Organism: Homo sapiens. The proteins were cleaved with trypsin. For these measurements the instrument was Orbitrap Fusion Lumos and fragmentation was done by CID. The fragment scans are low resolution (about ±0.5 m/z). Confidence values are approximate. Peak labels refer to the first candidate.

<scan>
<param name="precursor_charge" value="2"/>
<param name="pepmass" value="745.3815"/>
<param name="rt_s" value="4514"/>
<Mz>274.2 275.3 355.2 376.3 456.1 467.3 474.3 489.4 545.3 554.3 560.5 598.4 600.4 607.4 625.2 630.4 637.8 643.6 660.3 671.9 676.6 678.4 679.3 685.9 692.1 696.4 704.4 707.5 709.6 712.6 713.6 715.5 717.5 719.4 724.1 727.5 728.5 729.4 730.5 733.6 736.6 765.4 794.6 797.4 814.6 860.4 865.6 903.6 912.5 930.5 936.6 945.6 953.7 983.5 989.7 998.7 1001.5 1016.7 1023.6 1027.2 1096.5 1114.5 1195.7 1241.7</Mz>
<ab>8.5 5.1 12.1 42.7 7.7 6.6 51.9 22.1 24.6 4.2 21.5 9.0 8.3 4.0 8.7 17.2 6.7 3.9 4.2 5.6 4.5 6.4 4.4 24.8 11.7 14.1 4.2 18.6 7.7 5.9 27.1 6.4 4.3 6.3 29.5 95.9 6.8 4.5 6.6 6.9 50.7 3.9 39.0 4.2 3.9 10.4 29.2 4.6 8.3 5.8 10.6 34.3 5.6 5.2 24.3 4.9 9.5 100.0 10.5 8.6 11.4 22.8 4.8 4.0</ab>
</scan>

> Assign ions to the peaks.
376.3 = y1 +K(tmt) | 489.4 = y2 +I | 560.5 = y3 +A | 707.5 = y4 +M(ox) | 794.6 = y5 +S | 865.6 = y6 +A | 936.6 = y7 +A | 1023.6 = y8 +S | 1195.7 = y10 +GD | 598.4 = y10^2+ | 671.9 = y11^2+ +F | 467.3 = b4 | 554.3 = b5 +S | 625.2 = b6 +A | 696.4 = b7 +A | 930.5 = b9 +SM(ox) | 1001.5 = b10 +A | 1114.5 = b11 +I | 607.4 = b6-H2O | 678.4 = b7-H2O | 765.4 = b8-H2O | 912.5 = b9-H2O | 983.5 = b10-H2O | 1096.5 = b11-H2O | 736.6 = p-H2O^2+

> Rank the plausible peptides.
FFGDSAASM(ox)AIK(tmt)
ID confidence: firm, 99%

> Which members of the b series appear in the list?
b4, b5, b6, b7, b9, b10 and b11.

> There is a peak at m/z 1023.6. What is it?
m/z: 1023.6 | Ion: y8 | Description: the last 8 residues (SAASMAIK), charge 1+

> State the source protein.
Hypoxia up-regulated protein 1 (HYOU1, Q9Y4L1), residues 80 to 91.